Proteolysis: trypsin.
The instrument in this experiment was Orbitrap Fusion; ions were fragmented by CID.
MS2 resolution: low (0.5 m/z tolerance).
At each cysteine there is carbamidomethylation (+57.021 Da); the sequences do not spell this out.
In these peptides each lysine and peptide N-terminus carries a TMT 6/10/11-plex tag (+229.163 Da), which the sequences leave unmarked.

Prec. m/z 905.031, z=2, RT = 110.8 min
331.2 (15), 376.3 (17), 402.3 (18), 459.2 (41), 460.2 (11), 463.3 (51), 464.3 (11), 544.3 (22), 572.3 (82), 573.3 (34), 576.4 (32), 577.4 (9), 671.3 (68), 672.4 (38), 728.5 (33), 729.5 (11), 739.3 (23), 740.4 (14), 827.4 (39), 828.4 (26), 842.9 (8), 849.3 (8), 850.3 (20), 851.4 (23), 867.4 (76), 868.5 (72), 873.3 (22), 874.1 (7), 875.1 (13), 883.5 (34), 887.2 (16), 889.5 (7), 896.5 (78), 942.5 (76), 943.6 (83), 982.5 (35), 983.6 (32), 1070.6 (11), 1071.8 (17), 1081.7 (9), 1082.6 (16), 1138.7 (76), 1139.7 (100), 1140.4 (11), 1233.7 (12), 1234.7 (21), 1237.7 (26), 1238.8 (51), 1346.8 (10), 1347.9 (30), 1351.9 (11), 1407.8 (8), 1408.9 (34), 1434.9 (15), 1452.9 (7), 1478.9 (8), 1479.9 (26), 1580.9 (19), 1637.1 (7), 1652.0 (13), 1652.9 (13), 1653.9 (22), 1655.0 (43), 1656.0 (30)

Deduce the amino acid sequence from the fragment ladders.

A precursor at m/z 905.031 with charge 2+ means a neutral mass of 1808.047 Da.

Series: y; read from: C-terminus; start: water plus a proton (19.018):
y1 376.3: +357.3 = K(+229.16)
y2 463.3: +87.0 = S
y3 576.4: +113.1 = L/I
y4 739.3: +162.9 = Y
y5 867.4: +128.1 = Q
y6 982.5: +115.1 = D
y7 1081.7: +99.2 = V
y8 1138.7: +57.0 = G
y9 1237.7: +99.0 = V
y11 1407.8: +170.1 = a gap that could be A + V, or G + L/I
y12 1478.9: +71.1 = A
Gap between the last y ion and the whole peptide (MH+): 330.2 = T with the terminal +229.16

b ions, from the N-terminus, starting at a proton (1.007):
b1 331.2: +330.2 = T with the terminal +229.16
b2 402.3: +71.1 = A
b3 459.2: +56.9 = G
b4 572.3: +113.1 = L/I
b5 671.3: +99.0 = V
b6 728.5: +57.2 = G
b7 827.4: +98.9 = V
b8 942.5: +115.1 = D
b9 1070.6: +128.1 = Q
b10 1233.7: +163.1 = Y
b11 1346.8: +113.1 = L/I
From the last b ion to the whole peptide (MH+, less water): 444.2 = a gap that could be K(+229.16) + S

Calculated mass 1808.045 Da; matched peptide TAGLVGVDQYISK. The steps do not tell L from I, so the letters chosen there are not shown by the ladders.

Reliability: very high, 99%
Labelled peaks: 376.3 y(1), 463.3 y(2), 576.4 y(3), 739.3 y(4), 867.4 y(5), 982.5 y(6), 1081.7 y(7), 1138.7 y(8), 1237.7 y(9), 1407.8 y(11), 1478.9 y(12), 331.2 b(1), 402.3 b(2), 459.2 b(3), 572.3 b(4), 671.3 b(5), 728.5 b(6), 827.4 b(7), 942.5 b(8), 1070.6 b(9), 1233.7 b(10), 1346.8 b(11), 849.3 y(5)-H2O, 544.3 a(4), 896.5 precursor-H2O 2+, 460.2 b(3) isotope, 464.3 y(2) isotope, 573.3 b(4) isotope, 577.4 y(3) isotope, 672.4 b(5) isotope, 729.5 b(6) isotope, 740.4 y(4) isotope, 828.4 b(7) isotope